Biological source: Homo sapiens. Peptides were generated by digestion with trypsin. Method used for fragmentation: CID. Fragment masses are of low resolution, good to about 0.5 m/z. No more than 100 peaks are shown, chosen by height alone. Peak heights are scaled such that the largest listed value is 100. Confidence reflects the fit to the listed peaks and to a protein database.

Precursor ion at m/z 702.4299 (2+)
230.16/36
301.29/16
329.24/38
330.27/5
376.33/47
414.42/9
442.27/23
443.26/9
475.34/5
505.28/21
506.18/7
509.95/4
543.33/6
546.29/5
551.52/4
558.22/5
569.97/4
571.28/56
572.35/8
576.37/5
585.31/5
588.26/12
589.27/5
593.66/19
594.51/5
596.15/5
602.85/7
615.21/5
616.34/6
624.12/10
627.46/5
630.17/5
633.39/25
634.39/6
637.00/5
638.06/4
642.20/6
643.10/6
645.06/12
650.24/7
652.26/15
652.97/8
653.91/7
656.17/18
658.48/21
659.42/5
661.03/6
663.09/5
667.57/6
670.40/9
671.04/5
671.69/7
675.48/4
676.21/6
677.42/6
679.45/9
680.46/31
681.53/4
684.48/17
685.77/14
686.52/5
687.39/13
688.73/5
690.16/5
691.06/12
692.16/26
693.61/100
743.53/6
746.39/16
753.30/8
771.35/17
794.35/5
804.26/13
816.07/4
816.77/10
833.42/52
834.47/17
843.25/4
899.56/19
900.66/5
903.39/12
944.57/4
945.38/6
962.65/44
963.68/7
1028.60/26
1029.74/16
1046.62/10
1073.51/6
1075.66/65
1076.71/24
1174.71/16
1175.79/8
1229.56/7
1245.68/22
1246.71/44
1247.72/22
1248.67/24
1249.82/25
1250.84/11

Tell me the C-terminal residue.
Residue: lysine (K).

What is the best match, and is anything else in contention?
(tmt)-VIESLQEK(tmt)
How sure: 99%
Other contenders: none in contention

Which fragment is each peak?
a(1) at 301.29; b(1) at 329.24; y(1) at 376.33; a(2) at 414.42; b(2) at 442.27; b(2) iso1 at 443.26; y(2) at 505.28; y(2) iso1 at 506.18; a(3) at 543.33; b(3) at 571.28; b(3) iso1 at 572.35; y(3)-17 at 616.34; y(3) at 633.39; y(3) iso1 at 634.39; b(4) at 658.48; b(4) iso1 at 659.42; parent-18^2 at 693.61; a(5) at 743.53; y(4) at 746.39; b(5) at 771.35; y(5) at 833.42; y(5) iso1 at 834.47; b(6) at 899.56; b(6) iso1 at 900.66; y(6)-18 at 944.57; y(6) at 962.65; y(6) iso1 at 963.68; b(7) at 1028.60; b(7) iso1 at 1029.74; y(7) at 1075.66; y(7) iso1 at 1076.71

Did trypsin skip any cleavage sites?
No missed sites.

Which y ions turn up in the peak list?
y1, y2, y3, y4, y5, y6 and y7.

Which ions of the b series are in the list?
b1, b2, b3, b4, b5, b6 and b7.